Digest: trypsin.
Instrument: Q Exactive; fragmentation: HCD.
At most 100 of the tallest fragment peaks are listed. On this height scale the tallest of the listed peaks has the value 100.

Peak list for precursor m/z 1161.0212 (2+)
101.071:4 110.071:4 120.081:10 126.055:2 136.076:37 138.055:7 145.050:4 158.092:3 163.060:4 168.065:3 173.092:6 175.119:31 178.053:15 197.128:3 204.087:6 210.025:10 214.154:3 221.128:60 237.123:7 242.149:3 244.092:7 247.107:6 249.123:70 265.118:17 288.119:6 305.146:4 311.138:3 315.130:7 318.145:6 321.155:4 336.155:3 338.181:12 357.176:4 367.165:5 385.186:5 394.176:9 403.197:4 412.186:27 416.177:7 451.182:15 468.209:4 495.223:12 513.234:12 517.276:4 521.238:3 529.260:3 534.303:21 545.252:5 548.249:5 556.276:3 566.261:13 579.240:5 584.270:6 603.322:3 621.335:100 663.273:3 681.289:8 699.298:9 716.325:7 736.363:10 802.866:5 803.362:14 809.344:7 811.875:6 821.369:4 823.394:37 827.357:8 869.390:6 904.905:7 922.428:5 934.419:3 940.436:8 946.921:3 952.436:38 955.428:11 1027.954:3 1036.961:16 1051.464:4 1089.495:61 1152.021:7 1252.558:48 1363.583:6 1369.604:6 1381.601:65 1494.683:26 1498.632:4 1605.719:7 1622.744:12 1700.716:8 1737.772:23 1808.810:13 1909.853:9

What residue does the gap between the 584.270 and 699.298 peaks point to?
The gap comes to 115.028. The residue that fits is aspartate (D), residue mass 115.027.

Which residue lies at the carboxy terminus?
That is arginine (R).

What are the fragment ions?
101.071 immonium Q; 110.071 immonium H; 120.081 immonium F; 136.076 immonium Y; 158.092 y1-NH3; 173.092 TA internal; 175.119 y1; 197.128 PV internal; 214.154 QI-CO internal; 221.128 a2; 237.123 YT-CO internal; 242.149 QI internal; 244.092 DQ internal; 247.107 YT-H2O internal; 249.123 b2; 265.118 YT internal; 288.119 TAD internal; 311.138 FY internal; 315.130 ADQ internal; 318.145 YTA-H2O internal; 321.155 y2-NH3; 336.155 YTA internal; 338.181 y2; 357.176 DQI internal; 394.176 b3-H2O; 412.186 b3; 416.177 TADQ internal; 451.182 YTAD internal; 495.223 b4-H2O; 513.234 b4; 517.276 y4-NH3; 534.303 y4; 545.252 y9^2+; 556.276 a5; 566.261 b5-H2O; 584.270 b5; 603.322 y5-H2O; 621.335 y5; 681.289 b6-H2O; 699.298 b6; 736.363 y6; 802.866 y13-H2O^2+; 803.362 y13-NH3^2+; 809.344 b7-H2O; 811.875 y13^2+; 823.394 y7; 827.357 b7; 869.390 y14^2+; 904.905 y15^2+; 922.428 b8-H2O; 934.419 y8-H2O; 940.436 b8; 946.921 y16-NH3^2+; 952.436 y8; 955.428 y16^2+; 1027.954 y17-H2O^2+; 1036.961 y17^2+; 1051.464 b9-H2O; 1089.495 y9; 1152.021 parent-H2O^2+; 1252.558 y10; 1363.583 y11-H2O; 1369.604 b11; 1381.601 y11; 1494.683 y12; 1605.719 y13-NH3; 1622.744 y13; 1700.716 b14; 1737.772 y14; 1808.810 y15; 1909.853 y16

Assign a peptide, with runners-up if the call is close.
TFYTADQIEYHESDSPVYR
Confidence: 0.99

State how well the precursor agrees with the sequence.
Since the calculated m/z is 1161.0215, the error works out to -0.2 ppm.

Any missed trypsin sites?
None were missed.

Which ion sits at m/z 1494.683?
The peak at m/z 1494.683 is y12: the last 12 residues (IEYHESDSPVYR), charge 1+.

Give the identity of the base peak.
Ion: y5. m/z: 621.335. Corresponds to the last 5 residues (SPVYR), charge 1+.